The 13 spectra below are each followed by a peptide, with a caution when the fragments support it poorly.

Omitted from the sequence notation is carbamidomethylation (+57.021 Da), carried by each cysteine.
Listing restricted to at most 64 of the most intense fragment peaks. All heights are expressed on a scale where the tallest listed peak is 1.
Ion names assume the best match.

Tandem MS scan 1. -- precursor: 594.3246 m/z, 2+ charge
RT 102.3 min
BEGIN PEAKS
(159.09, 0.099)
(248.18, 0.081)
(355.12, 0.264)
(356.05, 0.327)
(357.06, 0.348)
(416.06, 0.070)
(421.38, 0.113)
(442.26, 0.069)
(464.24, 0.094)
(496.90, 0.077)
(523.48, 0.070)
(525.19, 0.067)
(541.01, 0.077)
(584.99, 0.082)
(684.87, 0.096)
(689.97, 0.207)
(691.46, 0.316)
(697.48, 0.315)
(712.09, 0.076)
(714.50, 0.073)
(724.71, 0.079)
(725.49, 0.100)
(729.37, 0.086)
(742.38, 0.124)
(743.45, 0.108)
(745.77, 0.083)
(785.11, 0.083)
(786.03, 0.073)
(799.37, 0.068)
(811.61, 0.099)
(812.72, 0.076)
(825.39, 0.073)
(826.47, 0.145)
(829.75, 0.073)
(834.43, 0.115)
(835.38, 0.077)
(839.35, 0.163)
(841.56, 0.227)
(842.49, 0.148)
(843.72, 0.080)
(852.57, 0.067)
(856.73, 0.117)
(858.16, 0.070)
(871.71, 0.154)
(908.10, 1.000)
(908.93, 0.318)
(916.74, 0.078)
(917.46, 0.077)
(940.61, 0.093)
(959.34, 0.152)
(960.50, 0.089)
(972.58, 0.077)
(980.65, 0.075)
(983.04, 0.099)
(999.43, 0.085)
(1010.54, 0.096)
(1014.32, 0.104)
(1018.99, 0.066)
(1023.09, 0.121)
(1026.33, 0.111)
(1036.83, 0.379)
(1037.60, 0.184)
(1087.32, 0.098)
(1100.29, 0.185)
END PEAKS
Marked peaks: -
Candidate: unassigned

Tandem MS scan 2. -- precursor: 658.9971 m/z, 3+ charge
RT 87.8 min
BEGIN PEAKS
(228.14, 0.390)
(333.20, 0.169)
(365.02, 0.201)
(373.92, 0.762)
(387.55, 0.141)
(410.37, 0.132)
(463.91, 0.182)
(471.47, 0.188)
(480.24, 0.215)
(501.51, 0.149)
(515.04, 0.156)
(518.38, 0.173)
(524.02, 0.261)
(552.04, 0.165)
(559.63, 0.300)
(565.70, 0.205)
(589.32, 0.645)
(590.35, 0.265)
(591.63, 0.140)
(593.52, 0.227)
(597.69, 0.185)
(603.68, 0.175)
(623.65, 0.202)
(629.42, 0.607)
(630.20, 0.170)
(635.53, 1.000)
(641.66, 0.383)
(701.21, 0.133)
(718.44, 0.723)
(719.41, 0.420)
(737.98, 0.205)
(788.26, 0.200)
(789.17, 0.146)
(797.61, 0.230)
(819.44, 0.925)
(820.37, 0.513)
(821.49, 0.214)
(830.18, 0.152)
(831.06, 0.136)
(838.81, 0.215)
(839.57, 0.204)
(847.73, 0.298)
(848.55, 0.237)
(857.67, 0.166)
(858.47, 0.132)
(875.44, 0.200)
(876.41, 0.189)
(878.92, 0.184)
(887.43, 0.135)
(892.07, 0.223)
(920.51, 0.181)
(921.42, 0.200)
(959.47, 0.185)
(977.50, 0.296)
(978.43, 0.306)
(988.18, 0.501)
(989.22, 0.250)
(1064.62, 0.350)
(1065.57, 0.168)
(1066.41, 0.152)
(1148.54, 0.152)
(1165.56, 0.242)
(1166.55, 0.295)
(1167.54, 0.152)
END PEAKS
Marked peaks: -
Candidate: no peptide assigned

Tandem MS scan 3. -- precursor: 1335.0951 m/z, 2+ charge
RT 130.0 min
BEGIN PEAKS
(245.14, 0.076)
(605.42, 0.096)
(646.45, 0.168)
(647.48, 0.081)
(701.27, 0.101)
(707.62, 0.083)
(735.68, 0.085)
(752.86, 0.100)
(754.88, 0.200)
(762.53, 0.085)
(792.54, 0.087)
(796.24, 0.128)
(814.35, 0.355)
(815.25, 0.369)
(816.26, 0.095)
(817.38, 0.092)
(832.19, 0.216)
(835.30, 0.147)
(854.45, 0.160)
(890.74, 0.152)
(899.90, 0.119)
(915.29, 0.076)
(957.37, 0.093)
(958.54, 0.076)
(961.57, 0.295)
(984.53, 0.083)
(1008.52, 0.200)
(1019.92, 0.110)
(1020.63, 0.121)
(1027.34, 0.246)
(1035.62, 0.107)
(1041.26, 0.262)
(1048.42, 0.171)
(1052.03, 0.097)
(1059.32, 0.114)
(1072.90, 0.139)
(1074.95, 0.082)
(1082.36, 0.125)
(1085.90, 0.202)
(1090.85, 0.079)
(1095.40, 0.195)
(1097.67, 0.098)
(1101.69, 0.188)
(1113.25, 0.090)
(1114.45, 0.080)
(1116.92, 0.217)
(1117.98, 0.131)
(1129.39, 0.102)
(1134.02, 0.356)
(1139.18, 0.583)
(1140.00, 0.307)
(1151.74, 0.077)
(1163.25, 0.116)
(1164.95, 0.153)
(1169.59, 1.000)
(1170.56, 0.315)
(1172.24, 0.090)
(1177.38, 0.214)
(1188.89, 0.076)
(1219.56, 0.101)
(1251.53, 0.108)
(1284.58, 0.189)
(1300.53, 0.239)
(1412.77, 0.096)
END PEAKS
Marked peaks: 646.45 y6 | 957.37 y9 | 1169.59 y11 | 1300.53 y12 | 832.19 b7 | 961.57 b8 | 1048.42 b9 | 1151.74 y11-H2O | 701.27 b6-H2O | 814.35 b7-H2O | 815.25 b7-NH3 | 1177.38 b10-H2O | 647.48 y6+i | 816.26 b7-NH3+i | 1170.56 y11+i
Candidate: (pyro)-QFDEESLESFSSMPDPVDPTTVTK (prob. 90%)
Mods: cyclisation to pyroglutamate on the N-terminus
Mass error: +0.7 ppm
Bonds covered: 7 of 23

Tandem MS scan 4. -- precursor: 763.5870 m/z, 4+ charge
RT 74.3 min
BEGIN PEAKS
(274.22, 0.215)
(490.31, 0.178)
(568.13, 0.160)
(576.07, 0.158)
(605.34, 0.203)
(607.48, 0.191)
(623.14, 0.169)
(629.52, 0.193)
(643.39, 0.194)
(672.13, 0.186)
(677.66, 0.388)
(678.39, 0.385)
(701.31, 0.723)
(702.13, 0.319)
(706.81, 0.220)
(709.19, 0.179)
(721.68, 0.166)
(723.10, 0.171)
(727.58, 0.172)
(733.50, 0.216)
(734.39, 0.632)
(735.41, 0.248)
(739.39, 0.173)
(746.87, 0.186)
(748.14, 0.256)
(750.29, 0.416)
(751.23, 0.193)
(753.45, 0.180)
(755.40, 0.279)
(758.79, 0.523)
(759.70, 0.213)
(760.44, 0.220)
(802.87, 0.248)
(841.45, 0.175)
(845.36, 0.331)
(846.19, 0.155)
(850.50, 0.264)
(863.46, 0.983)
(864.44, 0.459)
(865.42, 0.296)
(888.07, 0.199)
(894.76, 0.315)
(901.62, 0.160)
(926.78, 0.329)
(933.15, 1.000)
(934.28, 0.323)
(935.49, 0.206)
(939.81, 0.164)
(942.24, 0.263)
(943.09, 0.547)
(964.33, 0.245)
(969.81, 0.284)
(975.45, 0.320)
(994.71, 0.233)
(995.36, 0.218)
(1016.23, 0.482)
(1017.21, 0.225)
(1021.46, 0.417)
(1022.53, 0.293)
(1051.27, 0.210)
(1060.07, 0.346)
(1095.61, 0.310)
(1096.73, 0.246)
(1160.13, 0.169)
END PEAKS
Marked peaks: 274.22 y2 | 490.31 y4 | 605.34 y5 | 734.39 y6 | 1021.46 y9 | 975.45 y26(3+) | 1016.23 b19(2+) | 863.46 y7 or b16(2+) | 735.41 y6+i | 1022.53 y9+i
Candidate: AGQDMGLEHGFEKPLDSAM(ox)SAEEDTDVR (prob. 60%); or AGQDM(ox)GLEHGFEKPLDSAMSAEEDTDVR (prob. 40%)
Same sequence; the site is what is uncertain.

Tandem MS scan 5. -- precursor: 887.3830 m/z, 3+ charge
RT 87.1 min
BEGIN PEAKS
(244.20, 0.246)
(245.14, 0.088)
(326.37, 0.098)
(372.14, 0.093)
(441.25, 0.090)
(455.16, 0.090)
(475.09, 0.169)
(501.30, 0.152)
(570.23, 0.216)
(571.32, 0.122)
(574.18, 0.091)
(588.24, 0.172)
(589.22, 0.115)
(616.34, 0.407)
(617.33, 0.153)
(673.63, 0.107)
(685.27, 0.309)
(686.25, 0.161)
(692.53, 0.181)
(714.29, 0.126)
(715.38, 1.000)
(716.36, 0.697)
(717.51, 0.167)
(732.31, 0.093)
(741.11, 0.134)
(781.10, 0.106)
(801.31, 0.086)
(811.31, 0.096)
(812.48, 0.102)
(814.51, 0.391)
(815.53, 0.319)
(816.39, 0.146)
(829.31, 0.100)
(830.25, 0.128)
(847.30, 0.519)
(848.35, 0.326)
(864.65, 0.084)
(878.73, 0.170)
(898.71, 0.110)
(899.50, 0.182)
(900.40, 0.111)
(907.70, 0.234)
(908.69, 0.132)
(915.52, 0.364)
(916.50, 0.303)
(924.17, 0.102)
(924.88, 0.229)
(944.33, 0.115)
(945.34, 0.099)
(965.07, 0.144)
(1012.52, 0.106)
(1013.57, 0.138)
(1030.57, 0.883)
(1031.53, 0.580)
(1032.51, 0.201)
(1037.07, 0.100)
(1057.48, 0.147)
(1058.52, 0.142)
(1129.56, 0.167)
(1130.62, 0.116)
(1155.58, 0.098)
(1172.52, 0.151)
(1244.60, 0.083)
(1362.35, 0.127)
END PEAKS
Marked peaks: 244.20 y2 | 501.30 y4 | 616.34 y5 | 715.38 y6 | 814.51 y7 | 915.52 y8 | 1030.57 y9 | 1129.56 y10 | 1244.60 y11 | 907.70 y16(2+) | 965.07 y17(2+) | 1037.07 y19(2+) | 372.14 b4 | 588.24 b6 | 732.31 b8 | 847.30 b9 | 944.33 b10 | 1057.48 b11 | 1172.52 b12 | 924.17 b18(2+) | 1012.52 y9-H2O | 441.25 b5-H2O | 570.23 b6-H2O | 714.29 b8-H2O | 829.31 b9-H2O | 617.33 y5+i | 848.35 b9+i | 1031.53 y9+i | 1130.62 y10+i
Candidate: ENGASESGDPLDEDDVDTVVDEQPK (prob. 99%)
Mods: none
Mass error: +0.6 ppm
Bonds covered: 16 of 24

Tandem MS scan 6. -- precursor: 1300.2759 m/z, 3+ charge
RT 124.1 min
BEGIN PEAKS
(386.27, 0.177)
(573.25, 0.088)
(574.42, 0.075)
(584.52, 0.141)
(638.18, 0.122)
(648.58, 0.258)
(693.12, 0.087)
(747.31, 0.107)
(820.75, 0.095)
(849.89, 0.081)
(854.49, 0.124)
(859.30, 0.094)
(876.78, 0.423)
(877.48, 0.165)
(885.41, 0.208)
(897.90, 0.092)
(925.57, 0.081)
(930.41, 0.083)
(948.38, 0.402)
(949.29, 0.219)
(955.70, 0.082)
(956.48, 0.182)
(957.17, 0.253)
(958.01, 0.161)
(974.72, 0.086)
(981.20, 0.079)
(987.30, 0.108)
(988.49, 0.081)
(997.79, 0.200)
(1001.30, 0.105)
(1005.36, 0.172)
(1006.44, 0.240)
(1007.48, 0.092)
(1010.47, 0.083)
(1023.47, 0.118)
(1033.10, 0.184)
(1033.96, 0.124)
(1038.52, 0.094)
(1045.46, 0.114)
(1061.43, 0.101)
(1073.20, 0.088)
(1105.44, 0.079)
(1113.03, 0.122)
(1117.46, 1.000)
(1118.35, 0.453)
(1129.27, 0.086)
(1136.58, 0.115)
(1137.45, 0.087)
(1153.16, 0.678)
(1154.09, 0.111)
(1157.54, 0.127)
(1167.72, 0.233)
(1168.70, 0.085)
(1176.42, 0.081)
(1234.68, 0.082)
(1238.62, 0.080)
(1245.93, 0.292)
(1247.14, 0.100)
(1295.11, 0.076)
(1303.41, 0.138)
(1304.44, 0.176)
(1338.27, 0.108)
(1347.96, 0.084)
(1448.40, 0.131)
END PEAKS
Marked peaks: 386.27 y3 | 1167.72 y10 | 584.52 y10(2+) | 648.58 y11(2+) | 948.38 y17(2+) | 997.79 y18(2+) | 1033.10 y19(2+) | 1117.46 y21(2+) | 1303.41 y25(2+) | 573.25 b6 | 1005.36 b10 | 956.48 y8-NH3 | 859.30 b9-NH3 | 987.30 b10-H2O | 747.31 b8 or y6 | 1245.93 y24(2+) or b26(2+) | 988.49 b10-H2O+i | 1168.70 y10+i
Candidate: (pyro)-QDDSGSSSEESDSDGEAPAAVTSAQVIKPPLIFVDPNR (prob. 90%)
Mods: cyclisation to pyroglutamate on the N-terminus
Mass error: +0.8 ppm
Bonds covered: 10 of 37

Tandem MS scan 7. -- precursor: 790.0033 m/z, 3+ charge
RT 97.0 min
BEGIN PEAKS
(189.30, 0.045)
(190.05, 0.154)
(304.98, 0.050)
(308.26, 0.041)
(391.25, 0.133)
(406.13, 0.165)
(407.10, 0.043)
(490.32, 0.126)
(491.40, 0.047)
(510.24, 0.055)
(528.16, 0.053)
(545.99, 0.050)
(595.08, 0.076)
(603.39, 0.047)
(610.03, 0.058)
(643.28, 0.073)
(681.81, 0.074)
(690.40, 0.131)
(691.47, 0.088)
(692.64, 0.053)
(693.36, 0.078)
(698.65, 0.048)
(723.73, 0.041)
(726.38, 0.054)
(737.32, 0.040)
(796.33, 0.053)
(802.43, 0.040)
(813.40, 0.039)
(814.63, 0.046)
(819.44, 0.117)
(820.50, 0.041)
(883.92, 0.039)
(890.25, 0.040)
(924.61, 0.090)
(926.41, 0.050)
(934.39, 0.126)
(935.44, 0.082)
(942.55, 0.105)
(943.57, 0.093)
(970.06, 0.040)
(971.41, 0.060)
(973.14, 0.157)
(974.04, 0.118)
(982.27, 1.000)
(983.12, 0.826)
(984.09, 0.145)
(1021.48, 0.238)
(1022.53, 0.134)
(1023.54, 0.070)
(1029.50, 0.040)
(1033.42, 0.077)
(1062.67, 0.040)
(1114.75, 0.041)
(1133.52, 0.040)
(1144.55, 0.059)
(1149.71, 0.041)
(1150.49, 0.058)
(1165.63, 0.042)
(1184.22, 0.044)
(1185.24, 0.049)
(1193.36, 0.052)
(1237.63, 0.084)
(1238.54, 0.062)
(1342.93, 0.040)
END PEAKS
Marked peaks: 391.25 y3 | 490.32 y4 | 603.39 y5 | 690.40 y6 | 819.44 y7 | 934.39 y8 | 1021.48 y9 | 1150.49 y10 | 1237.63 y11 | 982.27 y18(2+) | 190.05 b1 | 304.98 b2 | 406.13 b3 | 802.43 y7-NH3 | 1133.52 y10-NH3 | 924.61 y17-H2O(2+) | 973.14 y18-H2O(2+) | 407.10 b3+i | 491.40 y4+i | 820.50 y7+i | 935.44 y8+i | 1022.53 y9+i | 1238.54 y11+i
Candidate: (ac)-M(ox)DTPPLSDSESESDESLVTDR (prob. 99%)
Mods: acetylation on the N-terminus and oxidation on M1
Mass error: -1.1 ppm
Bonds covered: 12 of 20

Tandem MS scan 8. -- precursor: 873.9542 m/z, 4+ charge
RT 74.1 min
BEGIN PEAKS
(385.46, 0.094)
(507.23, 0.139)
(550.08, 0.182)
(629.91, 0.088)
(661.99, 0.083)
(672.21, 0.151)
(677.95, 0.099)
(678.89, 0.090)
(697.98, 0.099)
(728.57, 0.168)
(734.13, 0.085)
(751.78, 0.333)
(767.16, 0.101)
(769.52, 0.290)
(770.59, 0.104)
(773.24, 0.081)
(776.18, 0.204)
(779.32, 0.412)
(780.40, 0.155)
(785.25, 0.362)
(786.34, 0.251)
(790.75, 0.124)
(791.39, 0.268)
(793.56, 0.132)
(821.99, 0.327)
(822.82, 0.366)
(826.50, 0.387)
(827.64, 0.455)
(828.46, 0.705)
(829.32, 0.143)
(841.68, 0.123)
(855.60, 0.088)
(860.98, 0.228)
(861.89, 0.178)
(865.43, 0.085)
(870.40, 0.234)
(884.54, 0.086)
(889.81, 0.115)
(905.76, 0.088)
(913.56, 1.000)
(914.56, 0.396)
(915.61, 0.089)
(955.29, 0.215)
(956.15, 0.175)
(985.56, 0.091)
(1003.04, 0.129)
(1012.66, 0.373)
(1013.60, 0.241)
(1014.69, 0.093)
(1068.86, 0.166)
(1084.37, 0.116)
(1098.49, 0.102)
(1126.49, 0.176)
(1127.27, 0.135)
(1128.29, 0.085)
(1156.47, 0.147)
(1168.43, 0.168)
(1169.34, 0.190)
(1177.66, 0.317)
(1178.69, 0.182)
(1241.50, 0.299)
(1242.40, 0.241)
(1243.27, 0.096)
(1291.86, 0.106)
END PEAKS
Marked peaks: 769.52 y7 | 385.46 y7(2+) | 826.50 y8 | 913.56 y9 | 1012.66 y10 | 1098.49 b10 | 550.08 b10(2+) | 728.57 b13(2+) | 905.76 b16(2+) | 751.78 b20(3+) | 785.25 b21(3+) or b7 | 955.29 y18(2+) or b17(2+) | 770.59 y7+i | 914.56 y9+i | 1013.60 y10+i
Candidate: VPVHQHSPSEPFLEKPVPDMTQVSGPNAQLVK (prob. 90%)
Mods: none
Mass error: +0.2 ppm
Bonds covered: 8 of 31

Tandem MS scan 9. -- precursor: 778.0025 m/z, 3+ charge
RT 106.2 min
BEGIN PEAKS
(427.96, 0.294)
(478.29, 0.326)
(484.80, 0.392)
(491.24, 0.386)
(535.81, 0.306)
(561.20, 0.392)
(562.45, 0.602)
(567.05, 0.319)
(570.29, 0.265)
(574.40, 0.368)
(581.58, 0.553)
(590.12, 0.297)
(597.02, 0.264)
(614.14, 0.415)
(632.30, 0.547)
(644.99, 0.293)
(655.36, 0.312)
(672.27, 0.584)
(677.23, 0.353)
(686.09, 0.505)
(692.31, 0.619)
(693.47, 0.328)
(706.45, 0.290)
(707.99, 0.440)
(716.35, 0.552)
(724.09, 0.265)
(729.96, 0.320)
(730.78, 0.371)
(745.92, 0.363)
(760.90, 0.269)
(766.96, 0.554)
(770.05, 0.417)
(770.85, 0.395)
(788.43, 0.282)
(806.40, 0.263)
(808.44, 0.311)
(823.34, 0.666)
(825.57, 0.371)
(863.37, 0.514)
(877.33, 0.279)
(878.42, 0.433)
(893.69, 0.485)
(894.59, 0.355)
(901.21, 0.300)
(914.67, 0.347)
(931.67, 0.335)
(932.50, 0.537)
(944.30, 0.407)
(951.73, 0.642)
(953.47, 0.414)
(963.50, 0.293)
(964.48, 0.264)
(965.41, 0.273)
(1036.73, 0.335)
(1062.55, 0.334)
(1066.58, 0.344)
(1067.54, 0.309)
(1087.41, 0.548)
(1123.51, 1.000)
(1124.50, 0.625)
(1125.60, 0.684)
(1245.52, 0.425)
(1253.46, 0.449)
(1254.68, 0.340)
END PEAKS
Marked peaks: 561.20 y5 | 692.31 y6 | 823.34 y7 | 1123.51 y11 | 562.45 y11(2+) | 632.30 b6 | 806.40 y7-NH3 | 963.50 b9-H2O | 693.47 y6+i | 1124.50 y11+i
Candidate: NSESTLFDSVEGDGAMMEEGVK (prob. 90%)
Mods: none
Mass error: -1.1 ppm
Bonds covered: 5 of 21

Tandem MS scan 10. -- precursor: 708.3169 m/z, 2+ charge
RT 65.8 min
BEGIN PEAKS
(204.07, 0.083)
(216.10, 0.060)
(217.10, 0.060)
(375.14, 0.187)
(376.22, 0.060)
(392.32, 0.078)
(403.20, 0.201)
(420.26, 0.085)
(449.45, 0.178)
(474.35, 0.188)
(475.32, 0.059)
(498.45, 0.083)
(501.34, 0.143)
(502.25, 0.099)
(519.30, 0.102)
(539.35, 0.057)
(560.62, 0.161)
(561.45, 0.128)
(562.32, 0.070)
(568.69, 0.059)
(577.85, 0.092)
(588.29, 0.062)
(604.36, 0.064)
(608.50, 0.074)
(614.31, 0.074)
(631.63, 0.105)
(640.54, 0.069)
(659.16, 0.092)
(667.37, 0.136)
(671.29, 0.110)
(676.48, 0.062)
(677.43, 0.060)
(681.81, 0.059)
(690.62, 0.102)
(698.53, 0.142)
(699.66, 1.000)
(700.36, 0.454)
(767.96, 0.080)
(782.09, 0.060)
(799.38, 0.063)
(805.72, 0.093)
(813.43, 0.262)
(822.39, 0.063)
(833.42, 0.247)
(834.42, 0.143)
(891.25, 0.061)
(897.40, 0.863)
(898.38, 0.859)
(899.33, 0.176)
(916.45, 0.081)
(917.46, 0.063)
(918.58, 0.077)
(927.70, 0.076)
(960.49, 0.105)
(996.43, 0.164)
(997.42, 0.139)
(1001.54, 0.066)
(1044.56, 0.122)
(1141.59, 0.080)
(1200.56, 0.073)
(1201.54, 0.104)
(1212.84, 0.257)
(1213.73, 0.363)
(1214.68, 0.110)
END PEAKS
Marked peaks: 671.29 y5 | 897.40 y7 | 449.45 y7(2+) | 996.43 y8 | 1200.56 y10 | 216.10 b2 | 420.26 b4 | 519.30 b5 | 403.20 b4-NH3 | 501.34 b5-H2O | 588.29 a6 | 699.66 prec-H2O(2+)
Candidate: QSGFVPESM(ox)FDR (prob. 90%)
Mods: oxidation on M9
Mass error: +0.4 ppm
Bonds covered: 4 of 11

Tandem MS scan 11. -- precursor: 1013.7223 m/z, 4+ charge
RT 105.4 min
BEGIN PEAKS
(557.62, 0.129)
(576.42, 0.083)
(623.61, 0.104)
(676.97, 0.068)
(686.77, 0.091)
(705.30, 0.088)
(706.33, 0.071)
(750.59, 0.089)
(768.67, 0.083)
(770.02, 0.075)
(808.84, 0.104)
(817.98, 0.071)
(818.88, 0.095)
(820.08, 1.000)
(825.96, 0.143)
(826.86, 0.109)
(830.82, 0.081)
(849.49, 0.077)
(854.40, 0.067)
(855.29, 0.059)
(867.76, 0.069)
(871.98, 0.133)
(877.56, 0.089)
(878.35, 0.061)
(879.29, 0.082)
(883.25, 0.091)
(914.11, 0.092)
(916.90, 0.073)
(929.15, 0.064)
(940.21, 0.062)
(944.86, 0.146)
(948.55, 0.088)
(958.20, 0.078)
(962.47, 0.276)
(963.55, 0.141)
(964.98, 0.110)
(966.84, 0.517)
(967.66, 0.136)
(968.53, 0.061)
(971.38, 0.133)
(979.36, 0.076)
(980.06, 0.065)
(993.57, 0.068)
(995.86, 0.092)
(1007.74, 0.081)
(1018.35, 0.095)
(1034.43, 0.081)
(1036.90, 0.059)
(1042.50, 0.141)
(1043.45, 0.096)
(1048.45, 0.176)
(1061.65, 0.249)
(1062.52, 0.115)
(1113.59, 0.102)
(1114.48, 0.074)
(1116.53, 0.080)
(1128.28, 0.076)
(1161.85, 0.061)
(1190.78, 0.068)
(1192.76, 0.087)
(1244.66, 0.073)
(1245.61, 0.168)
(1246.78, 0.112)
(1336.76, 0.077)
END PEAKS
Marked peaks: 576.42 y6 | 705.30 y7 | 962.47 y10 | 1061.65 y11 | 1190.78 y12 | 966.84 y20(2+) | 1048.45 y21(2+) | 1042.50 b9 | 1113.59 b10 | 557.62 b10(2+) | 1244.66 b11 | 854.40 b7-H2O | 963.55 y10+i | 1043.45 b9+i | 1062.52 y11+i | 1114.48 b10+i
Candidate: SNHQEFEAVAMPESLESAYPEGSQVGSEVGTVEGSTALK (prob. 90%)
Mods: none
Mass error: -1.0 ppm
Bonds covered: 10 of 38

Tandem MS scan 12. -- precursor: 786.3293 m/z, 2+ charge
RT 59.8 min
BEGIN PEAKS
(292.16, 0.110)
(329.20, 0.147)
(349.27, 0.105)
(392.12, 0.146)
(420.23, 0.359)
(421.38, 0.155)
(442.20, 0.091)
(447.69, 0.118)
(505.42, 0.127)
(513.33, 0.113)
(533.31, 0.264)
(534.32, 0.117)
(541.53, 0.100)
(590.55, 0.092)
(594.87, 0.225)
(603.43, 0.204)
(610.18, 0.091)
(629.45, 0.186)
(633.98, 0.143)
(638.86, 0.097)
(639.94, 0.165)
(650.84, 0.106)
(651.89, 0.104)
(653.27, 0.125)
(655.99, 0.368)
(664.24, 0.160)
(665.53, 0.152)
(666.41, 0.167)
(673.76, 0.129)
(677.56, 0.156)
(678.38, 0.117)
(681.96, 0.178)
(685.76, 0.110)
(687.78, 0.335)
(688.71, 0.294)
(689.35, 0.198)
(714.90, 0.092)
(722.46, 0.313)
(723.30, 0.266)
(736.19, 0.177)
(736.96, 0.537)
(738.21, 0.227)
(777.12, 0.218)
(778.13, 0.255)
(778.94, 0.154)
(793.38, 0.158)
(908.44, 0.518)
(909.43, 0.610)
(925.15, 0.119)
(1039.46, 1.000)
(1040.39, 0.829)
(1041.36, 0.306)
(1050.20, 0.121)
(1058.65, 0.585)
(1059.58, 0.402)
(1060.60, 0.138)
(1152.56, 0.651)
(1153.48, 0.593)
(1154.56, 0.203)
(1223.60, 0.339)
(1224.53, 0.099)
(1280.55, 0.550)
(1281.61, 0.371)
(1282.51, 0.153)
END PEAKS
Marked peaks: 793.38 y7 | 908.44 y8 | 1039.46 y9 | 1152.56 y10 | 1223.60 y11 | 1280.55 y12 | 722.46 y13(2+) | 292.16 b3 | 349.27 b4 | 533.31 b6 | 505.42 a6 | 420.23 b5 or y4 | 664.24 y6 or b7 | 534.32 b6+i | 1040.39 y9+i | 1153.48 y10+i | 1224.53 y11+i
Candidate: GAYGALMDEEDEGSK (prob. 99%)
Mods: none
Mass error: -1.1 ppm
Bonds covered: 7 of 14

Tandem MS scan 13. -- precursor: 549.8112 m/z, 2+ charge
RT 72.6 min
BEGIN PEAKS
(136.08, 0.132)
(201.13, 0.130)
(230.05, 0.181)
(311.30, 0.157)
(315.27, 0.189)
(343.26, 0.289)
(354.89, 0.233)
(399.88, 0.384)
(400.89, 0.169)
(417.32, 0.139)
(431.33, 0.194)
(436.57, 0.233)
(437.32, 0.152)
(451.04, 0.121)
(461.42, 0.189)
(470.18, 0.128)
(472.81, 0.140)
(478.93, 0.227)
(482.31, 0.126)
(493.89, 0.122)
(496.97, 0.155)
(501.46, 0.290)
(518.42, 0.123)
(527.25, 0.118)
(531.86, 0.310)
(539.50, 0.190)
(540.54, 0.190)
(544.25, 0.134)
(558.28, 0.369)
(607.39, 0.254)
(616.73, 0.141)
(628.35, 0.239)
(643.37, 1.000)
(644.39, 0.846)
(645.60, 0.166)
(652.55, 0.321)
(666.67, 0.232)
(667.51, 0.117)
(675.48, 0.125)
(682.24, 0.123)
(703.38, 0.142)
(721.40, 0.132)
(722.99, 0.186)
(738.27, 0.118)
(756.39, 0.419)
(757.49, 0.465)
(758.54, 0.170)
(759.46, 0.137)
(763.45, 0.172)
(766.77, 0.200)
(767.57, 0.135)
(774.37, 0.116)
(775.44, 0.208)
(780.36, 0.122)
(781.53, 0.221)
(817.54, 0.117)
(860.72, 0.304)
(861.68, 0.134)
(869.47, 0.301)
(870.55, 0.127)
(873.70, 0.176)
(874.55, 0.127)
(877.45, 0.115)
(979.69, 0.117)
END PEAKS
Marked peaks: 417.32 y3 | 643.37 y5 | 756.39 y6 | 869.47 y7 | 230.05 b3 | 343.26 b4 | 682.24 b7 | 315.27 a4 | 870.55 y7+i
Candidate: TGAIIPELER (prob. 45%)

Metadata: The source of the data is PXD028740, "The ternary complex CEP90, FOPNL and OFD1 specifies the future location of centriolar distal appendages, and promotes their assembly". Sample: Homo sapiens. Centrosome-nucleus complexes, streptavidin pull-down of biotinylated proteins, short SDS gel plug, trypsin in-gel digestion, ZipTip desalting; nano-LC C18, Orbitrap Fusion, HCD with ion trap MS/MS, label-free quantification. Conditions of this sample: strain: HEK293 Flp-In T-REx; material: centrosome-nucleus complexes; extract: streptavidin pull-down (BioID). Digestion of the proteins employed trypsin. Which instrument and fragmentation? Orbitrap Fusion and CID. The fragment scans are low resolution (about ±0.5 m/z).